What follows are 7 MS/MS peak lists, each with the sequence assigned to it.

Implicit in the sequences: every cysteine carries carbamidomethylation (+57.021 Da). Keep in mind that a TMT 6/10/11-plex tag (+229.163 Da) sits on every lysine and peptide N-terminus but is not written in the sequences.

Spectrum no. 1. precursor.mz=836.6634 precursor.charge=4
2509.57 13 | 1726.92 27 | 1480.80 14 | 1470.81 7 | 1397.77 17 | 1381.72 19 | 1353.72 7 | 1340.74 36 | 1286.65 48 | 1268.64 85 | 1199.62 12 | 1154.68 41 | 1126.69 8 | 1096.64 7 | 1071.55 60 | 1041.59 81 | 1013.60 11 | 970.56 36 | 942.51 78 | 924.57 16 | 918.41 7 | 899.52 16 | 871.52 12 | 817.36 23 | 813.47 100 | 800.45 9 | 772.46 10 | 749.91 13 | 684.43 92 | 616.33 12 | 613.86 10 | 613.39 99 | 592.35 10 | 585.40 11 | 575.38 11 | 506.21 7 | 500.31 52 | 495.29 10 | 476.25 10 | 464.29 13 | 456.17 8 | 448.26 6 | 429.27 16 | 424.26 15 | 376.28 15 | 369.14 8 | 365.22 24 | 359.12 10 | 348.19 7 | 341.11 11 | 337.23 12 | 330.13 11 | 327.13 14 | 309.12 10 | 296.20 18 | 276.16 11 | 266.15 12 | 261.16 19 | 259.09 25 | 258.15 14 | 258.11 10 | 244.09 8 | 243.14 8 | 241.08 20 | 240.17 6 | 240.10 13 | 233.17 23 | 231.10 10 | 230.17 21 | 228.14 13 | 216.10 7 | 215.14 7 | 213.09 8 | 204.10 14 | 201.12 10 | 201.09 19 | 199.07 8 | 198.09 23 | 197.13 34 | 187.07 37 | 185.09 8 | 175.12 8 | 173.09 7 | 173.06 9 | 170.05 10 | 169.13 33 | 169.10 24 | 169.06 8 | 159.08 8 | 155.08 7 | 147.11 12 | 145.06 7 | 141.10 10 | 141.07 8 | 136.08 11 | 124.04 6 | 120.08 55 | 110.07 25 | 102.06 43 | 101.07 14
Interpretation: AQAIAEEEQSLFIEPAPVVQATTEGEGDNA
Assignment confidence: 90%
Other possibilities: nothing close
Elemental formula: C141[13C]4H228N35[15N]O54 | Theoretical neutral mass: 3342.6306 Da | Precursor error: -1.8 ppm | Matched intensity: 50% | Bonds covered: 10 of 29 | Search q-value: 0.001
Ion assignments:
101.07: Imm-Q
102.06: Imm-E
120.08: Imm-F
187.07: y2-NH3
204.10: y2
230.17: whole tag
244.09: int GEG
266.15: int PAP
296.20: int PVV
330.13: int AEE
348.19: int SLF
359.12: y4-NH3
365.22: int PAPV
424.26: int PVVQ
429.27: b2
464.29: int PAPVV
476.25: int QSLF
495.29: int PVVQA
500.31: b3
585.40: a4
592.35: int PAPVVQ
613.39: b4
684.43: b5
813.47: b6
942.51: b7
1071.55: b8
1199.62: b9
1268.64: b10-H2O
1286.65: b10
1381.72: b11-H2O

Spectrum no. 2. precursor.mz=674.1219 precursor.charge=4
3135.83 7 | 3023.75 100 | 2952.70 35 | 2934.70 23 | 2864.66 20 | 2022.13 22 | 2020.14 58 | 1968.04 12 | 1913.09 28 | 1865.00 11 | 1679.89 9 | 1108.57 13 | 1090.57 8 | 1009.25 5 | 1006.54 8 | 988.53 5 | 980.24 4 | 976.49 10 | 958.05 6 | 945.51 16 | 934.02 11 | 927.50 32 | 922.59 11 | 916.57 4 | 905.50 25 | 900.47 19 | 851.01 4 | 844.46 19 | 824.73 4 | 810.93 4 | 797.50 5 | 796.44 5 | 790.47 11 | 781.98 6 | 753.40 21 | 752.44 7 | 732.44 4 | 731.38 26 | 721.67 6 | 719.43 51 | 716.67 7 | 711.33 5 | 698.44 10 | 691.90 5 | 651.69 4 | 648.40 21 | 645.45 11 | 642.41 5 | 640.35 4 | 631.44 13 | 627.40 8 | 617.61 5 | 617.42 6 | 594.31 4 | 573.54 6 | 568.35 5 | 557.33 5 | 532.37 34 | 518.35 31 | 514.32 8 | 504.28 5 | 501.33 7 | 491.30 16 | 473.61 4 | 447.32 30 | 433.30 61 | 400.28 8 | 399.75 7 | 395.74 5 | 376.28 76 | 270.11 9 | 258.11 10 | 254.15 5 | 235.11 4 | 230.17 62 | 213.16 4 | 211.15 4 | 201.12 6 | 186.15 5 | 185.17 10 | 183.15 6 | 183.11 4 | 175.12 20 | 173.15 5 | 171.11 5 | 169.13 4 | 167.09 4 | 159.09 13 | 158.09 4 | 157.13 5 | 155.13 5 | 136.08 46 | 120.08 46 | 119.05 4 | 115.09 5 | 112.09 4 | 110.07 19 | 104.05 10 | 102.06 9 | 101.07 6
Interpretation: LDESGITYIGAEVEAGDVLVGK
Assignment confidence: 90%
Other possibilities: nothing close
Elemental formula: C114[13C]8H199N25[15N]2O40 | Theoretical neutral mass: 2692.4577 Da | Precursor error: +0.3 ppm | Matched intensity: 34% | Bonds covered: 10 of 21 | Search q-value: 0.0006
Ion assignments:
102.06: Imm-E
136.08: Imm-Y
230.17: whole tag
258.11: int GAE
376.28: y1
433.30: y2
532.37: y3
645.45: y4
731.38: b5
844.46: b6
916.57: y7
927.50: b7-H2O
945.51: b7
1090.57: b8-H2O
1108.57: b8
2020.14: y18

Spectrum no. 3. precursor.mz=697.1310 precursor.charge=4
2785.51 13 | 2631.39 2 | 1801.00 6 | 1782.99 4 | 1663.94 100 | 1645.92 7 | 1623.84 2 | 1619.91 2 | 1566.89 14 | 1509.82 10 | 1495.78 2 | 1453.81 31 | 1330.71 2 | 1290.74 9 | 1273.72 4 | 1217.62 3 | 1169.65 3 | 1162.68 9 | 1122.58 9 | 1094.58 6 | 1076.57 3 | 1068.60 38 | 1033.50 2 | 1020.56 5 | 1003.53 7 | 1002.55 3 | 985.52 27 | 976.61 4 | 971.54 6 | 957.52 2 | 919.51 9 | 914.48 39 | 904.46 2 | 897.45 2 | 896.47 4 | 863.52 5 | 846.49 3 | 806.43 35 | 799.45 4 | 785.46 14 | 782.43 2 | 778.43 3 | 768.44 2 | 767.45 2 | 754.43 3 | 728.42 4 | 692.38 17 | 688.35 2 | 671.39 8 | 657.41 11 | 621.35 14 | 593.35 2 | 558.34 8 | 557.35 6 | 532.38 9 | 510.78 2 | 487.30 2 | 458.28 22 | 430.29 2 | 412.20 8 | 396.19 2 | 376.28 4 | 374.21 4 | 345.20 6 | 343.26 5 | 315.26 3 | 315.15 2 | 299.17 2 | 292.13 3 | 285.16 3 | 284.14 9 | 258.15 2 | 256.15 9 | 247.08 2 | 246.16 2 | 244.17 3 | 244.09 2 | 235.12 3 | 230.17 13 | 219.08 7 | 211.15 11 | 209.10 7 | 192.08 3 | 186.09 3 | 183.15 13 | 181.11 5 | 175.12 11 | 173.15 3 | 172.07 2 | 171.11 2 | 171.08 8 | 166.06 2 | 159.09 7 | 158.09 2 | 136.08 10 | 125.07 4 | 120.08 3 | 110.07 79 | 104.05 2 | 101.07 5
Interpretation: IDVNGADAHPLYQWLTTEKR
Assignment confidence: 99%
Other possibilities: nothing close
Elemental formula: C120[13C]8H199N31[15N]2O36 | Theoretical neutral mass: 2784.4965 Da | Precursor error: -0.6 ppm | Matched intensity: 66% | Bonds covered: 16 of 19 | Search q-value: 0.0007
Ion assignments:
101.07: Imm-Q
110.07: Imm-H
136.08: Imm-Y
158.09: y1-NH3
159.09: Imm-W
172.07: int NG
175.12: y1
181.11: int AH-CO
183.15: int PL-CO
209.10: int AH
211.15: int PL
230.17: whole tag
235.12: int HP
244.09: int GAD
292.13: int YQ
315.15: int QW
315.26: a1
343.26: b1
374.21: int PLY
430.29: a2
458.28: b2
532.38: y2
557.35: b3
671.39: b4
688.35: int PLYQW
728.42: b5
782.43: b6-NH3
799.45: b6
846.49: y5-NH3
863.52: y5
896.47: b7-H2O
897.45: b7-NH3
914.48: b7
957.52: a8
985.52: b8
1003.53: b16-H2O++
1020.56: y15-H2O++
1094.58: a9
1122.58: b9
1162.68: y7
1273.72: y8-NH3
1290.74: y8
1453.81: y9
1495.78: b12
1566.89: y10
1623.84: b13
1645.92: y11-H2O
1663.94: y11
1782.99: y12-H2O
1801.00: y12
2785.51: precursor

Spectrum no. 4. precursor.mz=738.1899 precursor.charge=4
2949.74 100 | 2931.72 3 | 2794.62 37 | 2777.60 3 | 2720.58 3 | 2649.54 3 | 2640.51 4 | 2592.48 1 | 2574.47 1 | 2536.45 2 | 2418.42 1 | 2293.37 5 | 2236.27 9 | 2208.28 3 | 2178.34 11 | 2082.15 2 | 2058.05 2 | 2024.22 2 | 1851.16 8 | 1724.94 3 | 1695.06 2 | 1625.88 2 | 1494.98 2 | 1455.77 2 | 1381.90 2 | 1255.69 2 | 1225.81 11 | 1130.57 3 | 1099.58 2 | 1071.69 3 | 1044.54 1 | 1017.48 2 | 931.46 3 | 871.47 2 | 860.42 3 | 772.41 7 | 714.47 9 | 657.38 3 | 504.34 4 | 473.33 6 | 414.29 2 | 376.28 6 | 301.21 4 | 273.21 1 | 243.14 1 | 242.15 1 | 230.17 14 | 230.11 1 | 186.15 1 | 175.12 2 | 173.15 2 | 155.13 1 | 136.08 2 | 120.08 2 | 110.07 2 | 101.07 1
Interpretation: ALGADDVIDRAELGVPGKPLQK
Assignment confidence: 99%
Other possibilities: nothing close
Elemental formula: C123[13C]12H228N31[15N]3O38 | Theoretical neutral mass: 2948.7267 Da | Precursor error: +1.3 ppm | Matched intensity: 71% | Bonds covered: 14 of 21 | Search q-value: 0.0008
Ion assignments:
101.07: Imm-Q
230.17: whole tag
242.15: int LGA
273.21: a1
301.21: b1
376.28: y1
414.29: b2
504.34: y2
657.38: b5
714.47: y4
772.41: b6
871.47: b7
1099.58: b9
1225.81: y7
1255.69: b10
1381.90: y9
1455.77: b12
1494.98: y10
1625.88: b14
1695.06: y12
1724.94: b15
1851.16: y13
2178.34: y16
2208.28: a18
2236.27: b18
2293.37: y17
2536.45: y20
2574.47: b21
2649.54: y21
2949.74: precursor

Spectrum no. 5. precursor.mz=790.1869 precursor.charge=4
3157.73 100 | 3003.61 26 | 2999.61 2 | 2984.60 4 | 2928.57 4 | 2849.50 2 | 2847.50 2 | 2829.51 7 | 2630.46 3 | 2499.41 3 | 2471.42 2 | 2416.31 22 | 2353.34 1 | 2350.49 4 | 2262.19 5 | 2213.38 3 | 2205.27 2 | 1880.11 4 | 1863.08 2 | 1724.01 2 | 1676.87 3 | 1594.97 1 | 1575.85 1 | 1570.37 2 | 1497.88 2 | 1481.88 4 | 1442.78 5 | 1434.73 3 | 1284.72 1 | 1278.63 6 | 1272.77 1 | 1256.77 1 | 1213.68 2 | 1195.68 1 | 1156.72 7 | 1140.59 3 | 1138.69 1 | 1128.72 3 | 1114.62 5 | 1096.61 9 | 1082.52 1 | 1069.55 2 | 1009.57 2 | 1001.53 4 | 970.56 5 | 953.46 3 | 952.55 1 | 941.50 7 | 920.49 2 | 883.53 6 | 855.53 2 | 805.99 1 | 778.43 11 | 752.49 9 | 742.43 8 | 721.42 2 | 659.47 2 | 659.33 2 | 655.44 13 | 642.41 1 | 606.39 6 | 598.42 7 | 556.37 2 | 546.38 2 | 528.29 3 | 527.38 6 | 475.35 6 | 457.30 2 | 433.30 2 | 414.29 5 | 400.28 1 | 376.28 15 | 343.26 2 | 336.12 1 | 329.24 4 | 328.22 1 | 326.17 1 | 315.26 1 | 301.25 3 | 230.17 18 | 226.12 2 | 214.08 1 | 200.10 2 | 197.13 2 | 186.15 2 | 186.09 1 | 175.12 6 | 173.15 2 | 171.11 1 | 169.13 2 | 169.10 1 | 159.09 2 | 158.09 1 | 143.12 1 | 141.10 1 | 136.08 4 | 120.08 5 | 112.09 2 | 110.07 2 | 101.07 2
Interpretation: VAGVADGKPVEIERPVEFFMPAGQR
Assignment confidence: 99%
Other possibilities: nothing close
Elemental formula: C137[13C]8H231N35[15N]2O39S | Theoretical neutral mass: 3156.7160 Da | Precursor error: +0.8 ppm | Matched intensity: 50% | Bonds covered: 15 of 24 | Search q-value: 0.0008
Ion assignments:
101.07: Imm-Q
112.09: Imm-R-NH3
120.08: Imm-F
158.09: y1-NH3
175.12: y1
226.12: int PAG
230.17: whole tag
301.25: a1
326.17: int PVE
329.24: b1
400.28: b2
457.30: b3
528.29: y5
556.37: b4
659.33: y6
742.43: b6
953.46: y8
1082.52: y9
1128.72: a8
1156.72: b8
1278.63: y11
1434.73: y12
1481.88: b11
1594.97: b12
1676.87: y14
1724.01: b13
1863.08: b14-NH3
1880.11: b14
2205.27: b17
2416.31: y19
2471.42: a19
2499.41: b19
2630.46: b20
2829.51: y24
3157.73: precursor

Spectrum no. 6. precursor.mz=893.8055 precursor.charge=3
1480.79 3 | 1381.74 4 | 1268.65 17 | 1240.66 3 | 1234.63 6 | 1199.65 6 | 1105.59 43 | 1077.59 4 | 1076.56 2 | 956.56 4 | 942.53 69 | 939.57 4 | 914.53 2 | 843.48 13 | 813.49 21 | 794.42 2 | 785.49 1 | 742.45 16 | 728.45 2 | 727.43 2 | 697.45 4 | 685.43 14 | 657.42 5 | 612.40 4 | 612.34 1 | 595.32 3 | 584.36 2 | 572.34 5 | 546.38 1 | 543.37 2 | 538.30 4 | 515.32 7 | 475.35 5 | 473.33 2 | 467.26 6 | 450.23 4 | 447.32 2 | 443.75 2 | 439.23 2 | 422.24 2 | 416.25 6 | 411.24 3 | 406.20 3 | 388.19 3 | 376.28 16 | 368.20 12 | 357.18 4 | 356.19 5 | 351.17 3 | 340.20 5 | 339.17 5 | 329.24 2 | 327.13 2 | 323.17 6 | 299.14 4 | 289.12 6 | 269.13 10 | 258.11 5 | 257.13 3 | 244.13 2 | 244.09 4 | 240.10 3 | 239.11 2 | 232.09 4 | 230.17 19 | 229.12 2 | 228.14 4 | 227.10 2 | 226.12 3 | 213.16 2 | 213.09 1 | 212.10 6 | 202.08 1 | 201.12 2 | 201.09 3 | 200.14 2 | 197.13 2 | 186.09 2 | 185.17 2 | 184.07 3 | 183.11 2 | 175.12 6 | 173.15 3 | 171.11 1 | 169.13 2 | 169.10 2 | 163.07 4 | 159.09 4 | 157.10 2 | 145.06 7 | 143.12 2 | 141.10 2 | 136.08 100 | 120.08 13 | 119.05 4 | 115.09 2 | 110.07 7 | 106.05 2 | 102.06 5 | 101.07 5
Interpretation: VTLGGADLQDFVSASFDDHVK
Assignment confidence: 90%
Other possibilities: nothing close
Elemental formula: C114[13C]8H189N27[15N]2O38 | Theoretical neutral mass: 2678.3957 Da | Precursor error: -0.4 ppm | Matched intensity: 17% | Bonds covered: 13 of 20 | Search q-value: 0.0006
Ion assignments:
101.07: Imm-Q
110.07: Imm-H
120.08: Imm-F
230.17: whole tag
329.24: b1
376.28: y1
475.35: y2
543.37: b3
612.40: y3
657.42: b5
727.43: y4
728.45: b6
843.48: b7
956.56: b8
1076.56: y7
1199.65: b10
1234.63: y9
Probable second peptide in the scan: WVGIGAEYYLVAPNGVVQQVGSGS/3 at m/z 893.80, with y1 106.05, y2 163.07, y5 406.20, b2 515.32, b3 572.34, b4 685.43, b5 742.45, b6 813.49, b7 942.53, b8 1105.59, b9 1268.65, b10 1381.74

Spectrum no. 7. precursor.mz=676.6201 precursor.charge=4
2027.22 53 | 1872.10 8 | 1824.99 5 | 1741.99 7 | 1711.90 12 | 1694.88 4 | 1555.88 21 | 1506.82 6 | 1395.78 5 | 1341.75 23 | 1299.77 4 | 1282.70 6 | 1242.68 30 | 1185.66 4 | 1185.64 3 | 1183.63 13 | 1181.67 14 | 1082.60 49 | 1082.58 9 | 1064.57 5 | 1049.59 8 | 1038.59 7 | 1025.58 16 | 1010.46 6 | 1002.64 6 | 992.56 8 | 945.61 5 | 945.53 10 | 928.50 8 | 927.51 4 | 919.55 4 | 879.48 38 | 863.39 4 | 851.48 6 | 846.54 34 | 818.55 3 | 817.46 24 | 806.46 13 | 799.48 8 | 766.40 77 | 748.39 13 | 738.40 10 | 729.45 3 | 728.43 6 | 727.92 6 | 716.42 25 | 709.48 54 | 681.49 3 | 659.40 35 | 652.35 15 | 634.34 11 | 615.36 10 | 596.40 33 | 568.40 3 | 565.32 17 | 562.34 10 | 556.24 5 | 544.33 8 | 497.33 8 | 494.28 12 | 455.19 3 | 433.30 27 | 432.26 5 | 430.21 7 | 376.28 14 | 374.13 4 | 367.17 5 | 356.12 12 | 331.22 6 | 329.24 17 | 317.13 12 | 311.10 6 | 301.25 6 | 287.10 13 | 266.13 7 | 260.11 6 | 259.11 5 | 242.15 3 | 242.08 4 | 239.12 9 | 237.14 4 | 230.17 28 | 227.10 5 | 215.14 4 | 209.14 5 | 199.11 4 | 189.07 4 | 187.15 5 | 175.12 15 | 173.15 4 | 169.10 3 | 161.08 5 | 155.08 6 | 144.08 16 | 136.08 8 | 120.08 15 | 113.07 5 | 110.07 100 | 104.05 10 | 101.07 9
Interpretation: TYASNILGMQLVTHQTGPEGK
Assignment confidence: 99%
Other possibilities: nothing close
Elemental formula: C113[13C]8H197N29[15N]2O36S | Theoretical neutral mass: 2702.4467 Da | Precursor error: +1.7 ppm | Matched intensity: 53% | Bonds covered: 19 of 20 | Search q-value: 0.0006
Ion assignments:
101.07: Imm-Q
104.05: Imm-M
110.07: Imm-H
136.08: Imm-Y
155.08: int GP
161.08: int GM-CO
189.07: int GM
199.11: int PE-CO
227.10: int PE
230.17: whole tag
239.12: int TH
242.15: int QL
260.11: int MQ
266.13: int HQ
317.13: int GMQ
331.22: b1
367.17: int THQ
376.28: y1
430.21: int LGMQ
433.30: y2
494.28: b2
544.33: y3-H2O
562.34: y3
565.32: b3
634.34: b4-H2O
652.35: b4
659.40: y4
716.42: y5
738.40: a5
748.39: b5-H2O
766.40: b5
817.46: y6
851.48: a6
879.48: b6
927.51: y7-H2O
928.50: y7-NH3
945.53: y7
992.56: b7
1049.59: b8
1064.57: y8-H2O
1082.58: y8
1183.63: y9
1282.70: y10
1395.78: y11
1506.82: y12-NH3
1694.88: y14-NH3
1711.90: y14
1824.99: y15

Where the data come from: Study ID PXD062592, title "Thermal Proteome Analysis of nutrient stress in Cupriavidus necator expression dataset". Species of origin: Cupriavidus necator H16. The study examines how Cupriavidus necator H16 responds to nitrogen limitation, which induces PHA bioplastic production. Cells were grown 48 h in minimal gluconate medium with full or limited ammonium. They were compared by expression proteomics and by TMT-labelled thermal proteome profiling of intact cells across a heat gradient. Cells lysed in urea or heated over a 30–100 °C gradient then lysed; tryptic digestion, TMT-10plex labelling for thermal profiling; nano-LC C18, 300 min gradient; Q Exactive positive mode, top-12 DDA HCD; MaxQuant search. Protein digestion was performed with trypsin. The instrument used was Q Exactive. These are deconvoluted peaks, so an ion of higher charge, the precursor included, can appear at its 1+ m/z.